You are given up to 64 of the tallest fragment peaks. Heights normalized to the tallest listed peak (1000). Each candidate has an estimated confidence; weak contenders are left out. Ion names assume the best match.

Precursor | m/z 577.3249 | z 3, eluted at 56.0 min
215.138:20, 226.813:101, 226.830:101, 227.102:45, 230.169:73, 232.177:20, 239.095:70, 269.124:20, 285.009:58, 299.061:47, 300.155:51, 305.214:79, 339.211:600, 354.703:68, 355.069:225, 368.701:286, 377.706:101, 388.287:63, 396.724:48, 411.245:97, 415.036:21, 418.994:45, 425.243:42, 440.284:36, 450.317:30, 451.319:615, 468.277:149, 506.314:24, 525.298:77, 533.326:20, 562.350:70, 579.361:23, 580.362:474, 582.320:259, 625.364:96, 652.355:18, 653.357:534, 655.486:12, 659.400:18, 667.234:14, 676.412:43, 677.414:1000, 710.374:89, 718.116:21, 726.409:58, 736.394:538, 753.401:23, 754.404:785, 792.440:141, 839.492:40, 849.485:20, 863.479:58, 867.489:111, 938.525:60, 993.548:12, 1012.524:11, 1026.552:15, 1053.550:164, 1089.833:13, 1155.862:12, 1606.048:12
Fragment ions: internal TL (215.14), internal PE (227.10), internal LAD (300.16), whole tag (305.21), y3++ (339.21), y4++ (396.72), a1+ (440.28), y1+ (451.32), b1+ (468.28), b2+ (525.30), y2-H2O+ (562.35), y2+ (580.36), b3+ (582.32), a4+ (625.36), b4+ (653.36), y3-H2O+ (659.40), y3+ (677.41), a5+ (726.41), b5-H2O+ (736.39), b5+ (754.40), y4+ (792.44), a6+ (839.49), b6-H2O+ (849.49), y5+ (863.48), b6+ (867.49), b7+ (938.53), b8+ (1053.55)
Likeliest peptide: (+304.21)-YGGATLADPEK(+304.21) (prob. 99%)
Mods: a TMTpro tag on the N-terminus and a TMTpro tag on K11
Theoretical neutral mass: 1728.9543 Da
Intensity explained: 77%

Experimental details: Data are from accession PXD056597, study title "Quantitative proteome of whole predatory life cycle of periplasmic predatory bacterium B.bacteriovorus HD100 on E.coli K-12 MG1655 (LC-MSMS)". Species of origin: Bdellovibrio bacteriovorus HD100. The sample: strain: HD100 and K-12 MG1655; material: cell pellet; genotype: wild type; medium: Ca/HEPES buffer. Proteins were cut into peptides with trypsin. The data come from Orbitrap Fusion Lumos.